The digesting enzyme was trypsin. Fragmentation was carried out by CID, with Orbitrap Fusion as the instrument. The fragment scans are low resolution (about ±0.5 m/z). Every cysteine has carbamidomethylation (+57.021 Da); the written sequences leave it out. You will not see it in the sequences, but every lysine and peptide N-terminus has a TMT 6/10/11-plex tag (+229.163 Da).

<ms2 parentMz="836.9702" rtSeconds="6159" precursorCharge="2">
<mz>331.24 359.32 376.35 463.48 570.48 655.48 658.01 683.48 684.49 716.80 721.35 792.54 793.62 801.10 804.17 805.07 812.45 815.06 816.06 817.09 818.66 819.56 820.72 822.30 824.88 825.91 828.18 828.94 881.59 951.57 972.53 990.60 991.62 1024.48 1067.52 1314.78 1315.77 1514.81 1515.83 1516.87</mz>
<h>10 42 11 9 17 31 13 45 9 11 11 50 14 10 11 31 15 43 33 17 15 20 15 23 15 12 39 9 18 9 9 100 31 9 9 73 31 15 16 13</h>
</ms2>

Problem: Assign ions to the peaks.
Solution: y1 +K (376.35), y2 +S (463.48), y5 +PMT (792.54), y7 +PT (990.60), y10 +PNL (1314.78), y10(2+) (658.01), b1 +E (359.32), b3 +PN (570.48), b4 +L (683.48), b6 +PT (881.59), y7-H2O (972.53), a1 (331.24), a4 (655.48), precursor-H2O(2+) (828.18), b4 iso1 (684.49), y5 iso1 (793.62), y7 iso1 (991.62), y10 iso1 (1315.77)

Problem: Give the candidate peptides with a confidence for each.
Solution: EPNLPTPMTSK
How sure: 99%

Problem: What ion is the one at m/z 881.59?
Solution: The peak at m/z 881.59 is the ion b6, which here means the first 6 residues (EPNLPT), charge 1+.

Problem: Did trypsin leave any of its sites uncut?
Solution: Zero.

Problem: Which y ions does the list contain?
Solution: y1, y2, y5, y7 and y10.